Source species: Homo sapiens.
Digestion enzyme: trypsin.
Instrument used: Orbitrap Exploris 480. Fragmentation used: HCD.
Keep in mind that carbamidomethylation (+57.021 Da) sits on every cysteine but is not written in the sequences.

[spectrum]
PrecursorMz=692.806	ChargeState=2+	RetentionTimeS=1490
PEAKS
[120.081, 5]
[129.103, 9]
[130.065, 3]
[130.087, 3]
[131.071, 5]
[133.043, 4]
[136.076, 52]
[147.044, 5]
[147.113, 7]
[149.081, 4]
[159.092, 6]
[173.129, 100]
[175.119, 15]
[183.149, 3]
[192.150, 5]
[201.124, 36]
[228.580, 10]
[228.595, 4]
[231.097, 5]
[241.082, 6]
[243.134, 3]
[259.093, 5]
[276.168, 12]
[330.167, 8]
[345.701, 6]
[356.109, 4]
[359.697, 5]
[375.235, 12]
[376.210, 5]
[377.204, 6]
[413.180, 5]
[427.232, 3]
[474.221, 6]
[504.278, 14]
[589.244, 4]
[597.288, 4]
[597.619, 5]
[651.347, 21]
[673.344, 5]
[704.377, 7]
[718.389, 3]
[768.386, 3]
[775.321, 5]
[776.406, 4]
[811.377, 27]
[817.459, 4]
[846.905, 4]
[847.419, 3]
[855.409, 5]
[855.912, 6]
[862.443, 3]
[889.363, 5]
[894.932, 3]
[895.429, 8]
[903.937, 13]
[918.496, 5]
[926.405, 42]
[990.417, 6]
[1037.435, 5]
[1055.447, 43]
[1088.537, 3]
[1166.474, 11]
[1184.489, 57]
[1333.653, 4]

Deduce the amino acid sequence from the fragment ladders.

The precursor at m/z 692.806, charge 2+, has a neutral mass of 1383.597 Da.

Start at 19.018 (water plus a proton) and follow the y series from the C-terminus:
y1 175.119: +156.101 = R
y2 276.168: +101.049 = T
y3 375.235: +99.067 = V
y4 504.278: +129.043 = E
y5 651.347: +147.069 = F
y6 811.377: +160.030 = C(+57.02)
y7 926.405: +115.028 = D
y8 1055.447: +129.042 = E
y9 1184.489: +129.042 = E
Taking the last y ion from MH+ leaves 200.12 = a gap consistent with L/I + S, or T + V

b ions, from the N-terminus, starting at a proton (1.007):
b2 201.124: +200.117 = a gap consistent with L/I + S, or T + V
b3 330.167: +129.043 = E

From these steps alone: <200.117>EEDCFEVTR.

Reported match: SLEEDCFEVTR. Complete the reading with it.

- SL: calculated 200.116, observed 200.117
Peptide mass: 1383.598 Da (calculated).

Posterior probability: 0.99
Fragment annotation: immonium F 120.08, immonium C(cam) 133.04, a2 173.13, y1 175.12, b2 201.12, internal-EE-CO 231.10, internal-EE-H2O 241.08, internal-LE 243.13, internal-EE 259.09, y2 276.17, b3 330.17, y3 375.24, y4 504.28, y5 651.35, y6 811.38, y7 926.41, y8-H2O 1037.44, y8 1055.45, y9-H2O 1166.47, y9 1184.49